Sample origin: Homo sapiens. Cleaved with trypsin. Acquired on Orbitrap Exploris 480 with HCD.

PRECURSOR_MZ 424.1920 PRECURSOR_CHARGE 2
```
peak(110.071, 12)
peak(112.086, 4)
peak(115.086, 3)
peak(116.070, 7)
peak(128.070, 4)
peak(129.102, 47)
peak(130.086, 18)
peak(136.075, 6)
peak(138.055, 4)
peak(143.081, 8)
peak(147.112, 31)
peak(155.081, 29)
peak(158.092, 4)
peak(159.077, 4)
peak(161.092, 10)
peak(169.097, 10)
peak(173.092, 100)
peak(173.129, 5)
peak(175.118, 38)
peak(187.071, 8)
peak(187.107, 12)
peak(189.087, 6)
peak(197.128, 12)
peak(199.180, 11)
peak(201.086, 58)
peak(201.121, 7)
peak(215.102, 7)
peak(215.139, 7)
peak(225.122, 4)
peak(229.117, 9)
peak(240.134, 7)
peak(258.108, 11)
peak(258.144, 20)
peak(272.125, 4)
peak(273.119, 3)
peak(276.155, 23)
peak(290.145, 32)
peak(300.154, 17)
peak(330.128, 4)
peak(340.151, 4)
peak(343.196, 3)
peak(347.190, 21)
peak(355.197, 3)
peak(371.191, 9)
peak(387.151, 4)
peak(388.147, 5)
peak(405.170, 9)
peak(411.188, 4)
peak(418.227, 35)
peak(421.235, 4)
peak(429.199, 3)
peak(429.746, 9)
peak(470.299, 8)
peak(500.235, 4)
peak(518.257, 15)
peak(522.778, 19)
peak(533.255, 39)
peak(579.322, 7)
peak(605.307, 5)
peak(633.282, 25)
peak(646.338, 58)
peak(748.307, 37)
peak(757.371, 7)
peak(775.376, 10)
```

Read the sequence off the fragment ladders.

Neutral mass 846.369 Da (precursor m/z 424.1920, 2+).

y series | from C-terminus | start H2O + H+ (19.018):
y1 175.118: +156.100 = R
y2 290.145: +115.027 = D
y3 405.170: +115.025 = D
y4 518.257: +113.087 = L/I
y5 633.282: +115.025 = D
y6 748.307: +115.025 = D
How far from the last y ion to MH+? 99.07 = V

b series, N-terminal residue first, counted from a proton (1.007):
b2 215.102: +214.095 = a gap consistent with D + V
b3 330.128: +115.026 = D

Result: VDDIDDR, 846.372 Da (calculated). Note that the steps do not separate L from I.

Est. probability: 99%
Interpreted peaks: imm R-NH3 112.086; y1-NH3 158.092; y1 175.118; a2 187.107; b2 215.102; y2-NH3 273.119; y2 290.145; b3 330.128; y3-NH3 388.147; y3 405.170; y4 518.257; y5 633.282; y6 748.307